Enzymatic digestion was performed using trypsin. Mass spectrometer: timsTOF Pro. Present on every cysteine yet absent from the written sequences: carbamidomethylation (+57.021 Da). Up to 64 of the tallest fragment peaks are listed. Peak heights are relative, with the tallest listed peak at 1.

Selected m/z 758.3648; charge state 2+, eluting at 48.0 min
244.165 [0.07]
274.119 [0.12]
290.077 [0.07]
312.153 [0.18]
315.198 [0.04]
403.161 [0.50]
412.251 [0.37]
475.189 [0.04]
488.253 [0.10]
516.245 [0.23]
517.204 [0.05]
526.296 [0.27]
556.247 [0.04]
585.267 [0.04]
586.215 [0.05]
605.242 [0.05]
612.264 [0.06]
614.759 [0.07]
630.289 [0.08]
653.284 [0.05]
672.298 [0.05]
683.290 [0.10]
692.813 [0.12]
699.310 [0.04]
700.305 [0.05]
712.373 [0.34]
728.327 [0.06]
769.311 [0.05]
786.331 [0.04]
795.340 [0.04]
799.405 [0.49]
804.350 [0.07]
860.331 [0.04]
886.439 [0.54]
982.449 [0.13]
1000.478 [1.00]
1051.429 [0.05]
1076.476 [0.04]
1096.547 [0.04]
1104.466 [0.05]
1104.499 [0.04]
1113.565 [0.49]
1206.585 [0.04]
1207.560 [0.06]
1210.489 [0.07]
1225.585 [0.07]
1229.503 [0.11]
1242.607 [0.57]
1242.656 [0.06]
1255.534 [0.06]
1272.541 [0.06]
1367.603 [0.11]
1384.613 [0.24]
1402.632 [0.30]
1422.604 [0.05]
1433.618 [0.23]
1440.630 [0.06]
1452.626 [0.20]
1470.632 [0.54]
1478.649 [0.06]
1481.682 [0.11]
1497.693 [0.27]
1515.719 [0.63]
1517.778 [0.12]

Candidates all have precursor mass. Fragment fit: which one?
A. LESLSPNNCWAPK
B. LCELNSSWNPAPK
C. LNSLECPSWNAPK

B
Matches (b and y ions) = 3 for A, 17 for B and 4 for C.

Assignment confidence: confident
Ions assigned:
ion	m/z
y2	244.165
b2	274.119
CE internal	290.077
y3	315.198
b3	403.161
y4	412.251
NSSW internal	475.189
a4	488.253
b4	516.245
CELN internal	517.204
y5	526.296
b5	630.289
y12-18(2+)	692.813
b6-18	699.310
y6	712.373
b7-18	786.331
y7	799.405
b7	804.350
y8	886.439
y9	1000.478
a9	1076.476
y10-17	1096.547
b9	1104.466
y10	1113.565
y11-17	1225.585
y11	1242.607
b11-17	1255.534
y12-18	1384.613
y12	1402.632
precursor	1515.719